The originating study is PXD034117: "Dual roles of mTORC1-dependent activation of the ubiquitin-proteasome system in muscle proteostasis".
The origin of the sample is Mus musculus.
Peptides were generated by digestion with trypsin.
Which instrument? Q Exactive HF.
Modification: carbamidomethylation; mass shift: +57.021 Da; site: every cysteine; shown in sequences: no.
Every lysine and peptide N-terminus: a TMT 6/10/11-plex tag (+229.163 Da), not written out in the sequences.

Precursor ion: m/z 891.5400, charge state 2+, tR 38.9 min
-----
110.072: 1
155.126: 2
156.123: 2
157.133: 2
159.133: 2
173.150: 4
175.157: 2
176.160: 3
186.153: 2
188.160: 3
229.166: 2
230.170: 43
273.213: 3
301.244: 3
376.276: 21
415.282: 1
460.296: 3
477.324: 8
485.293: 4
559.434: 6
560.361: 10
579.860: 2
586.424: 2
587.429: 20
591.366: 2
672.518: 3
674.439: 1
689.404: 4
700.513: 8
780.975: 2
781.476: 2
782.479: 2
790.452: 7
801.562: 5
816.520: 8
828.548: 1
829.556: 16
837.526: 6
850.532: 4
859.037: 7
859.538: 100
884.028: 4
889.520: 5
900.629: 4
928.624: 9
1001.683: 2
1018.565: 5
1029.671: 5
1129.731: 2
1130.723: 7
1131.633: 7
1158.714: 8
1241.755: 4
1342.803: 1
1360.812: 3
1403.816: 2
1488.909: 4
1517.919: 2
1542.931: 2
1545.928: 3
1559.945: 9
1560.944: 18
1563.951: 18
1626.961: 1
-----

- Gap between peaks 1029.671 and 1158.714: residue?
  Measured gap 129.043 versus residue mass 129.043: a match to glutamate (E).

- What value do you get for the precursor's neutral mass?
  1781.065 Da = 2 × (m/z − 1.00728).

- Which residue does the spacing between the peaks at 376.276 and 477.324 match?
  The spacing comes out at 101.048. That corresponds to threonine (T), residue mass 101.048.

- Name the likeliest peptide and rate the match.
  KLEVTEM(+15.99)TK, secure

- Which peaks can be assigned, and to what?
  m/z 859.538: precursor-CH4SO^2
m/z 230.170: intact tag
m/z 376.276: y(1)
m/z 587.429: b(1)
m/z 829.556: b(3)
m/z 560.361: y(3)-CH4SO
m/z 928.624: b(4)
m/z 1158.714: b(6)
m/z 477.324: y(2)
m/z 700.513: b(2)
m/z 790.452: y(5)-CH4SO
m/z 1130.723: a(6)
m/z 559.434: a(1)
m/z 889.520: y(6)-CH4SO
m/z 1018.565: y(7)-CH4SO
m/z 1029.671: b(5)
m/z 801.562: a(3)
m/z 900.629: a(4)
m/z 689.404: y(4)-CH4SO
m/z 1241.755: b(7)-CH4SO
m/z 672.518: a(2)
m/z 460.296: y(2)-NH3
m/z 579.860: b(6)^2
m/z 1001.683: a(5)
m/z 1342.803: b(8)-CH4SO

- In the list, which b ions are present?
  b1, b2, b3, b4, b5 and b6.

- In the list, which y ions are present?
  y1 and y2.

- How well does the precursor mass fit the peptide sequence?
  Error +4.3 ppm vs. calculated m/z 891.5361.